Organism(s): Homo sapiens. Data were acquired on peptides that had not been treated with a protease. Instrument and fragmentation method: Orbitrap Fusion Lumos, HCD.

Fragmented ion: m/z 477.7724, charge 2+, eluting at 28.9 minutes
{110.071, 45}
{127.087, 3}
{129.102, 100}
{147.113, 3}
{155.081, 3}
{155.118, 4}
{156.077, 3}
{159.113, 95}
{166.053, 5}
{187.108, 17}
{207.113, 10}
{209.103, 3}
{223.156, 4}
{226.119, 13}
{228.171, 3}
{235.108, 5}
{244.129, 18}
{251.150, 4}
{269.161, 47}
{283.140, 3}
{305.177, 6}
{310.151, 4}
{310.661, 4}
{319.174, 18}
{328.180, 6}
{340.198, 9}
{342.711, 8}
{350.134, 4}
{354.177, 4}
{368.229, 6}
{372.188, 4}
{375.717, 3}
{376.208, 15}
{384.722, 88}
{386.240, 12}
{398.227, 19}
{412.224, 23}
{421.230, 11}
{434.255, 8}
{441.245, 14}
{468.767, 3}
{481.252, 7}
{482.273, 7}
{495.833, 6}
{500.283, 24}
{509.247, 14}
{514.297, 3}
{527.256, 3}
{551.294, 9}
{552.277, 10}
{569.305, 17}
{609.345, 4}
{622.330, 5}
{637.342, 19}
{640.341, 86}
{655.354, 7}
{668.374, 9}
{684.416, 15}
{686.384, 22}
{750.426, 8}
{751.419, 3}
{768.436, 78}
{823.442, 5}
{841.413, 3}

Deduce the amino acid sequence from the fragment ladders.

From precursor m/z 477.7724 and charge 2+, the neutral mass comes to 953.530 Da.

y series, C-terminal end first, starting from the mass of water plus a proton (19.018):
y2 269.161: +250.143 = possibly H + L/I
y3 340.198: +71.037 = A
y4 441.245: +101.047 = T
y5 569.305: +128.060 = Q
y6 640.341: +71.036 = A
y7 768.436: +128.095 = K
The last y ion falls 186.10 short of MH+, which corresponds to possibly S + V

b ladder, read from the N-terminal end, beginning with a proton (1.007):
b2 187.108: +186.101 = possibly S + V
b4 386.240: +199.132 = possibly A + K
b5 514.297: +128.057 = Q
b7 686.384: +172.087 = possibly A + T
b8 823.442: +137.058 = H
Interval from the last b ion to the full peptide (MH+ less H2O): 113.08 = L/I

Together the steps give [gap 186.101]KAQTAHL, with each open stretch written as its mass. Mass does not tell L from I, so L stands for either.

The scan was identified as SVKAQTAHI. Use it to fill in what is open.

186.101: SV, 186.100 by calculation
Peptide mass: 953.529 Da (calculated).

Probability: 99%
Peaks accounted for:
  269.161 y_2
  340.198 y_3
  441.245 y_4
  569.305 y_5
  640.341 y_6
  768.436 y_7
  384.722 y_7(2+)
  434.255 y_8(2+)
  187.108 b_2
  386.240 b_4
  514.297 b_5
  686.384 b_7
  823.442 b_8
  412.224 b_8(2+)
  251.150 y_2-H2O
  551.294 y_5-H2O
  552.277 y_5-NH3
  622.330 y_6-H2O
  750.426 y_7-H2O
  375.717 y_7-H2O(2+)
  376.208 y_7-NH3(2+)
  368.229 b_4-H2O
  668.374 b_7-H2O
  159.113 a_2
  468.767 parent-H2O(2+)
  209.103 internal AH
  228.171 internal VK
  310.151 internal TAH
  372.188 internal AQTA
  110.071 Imm-H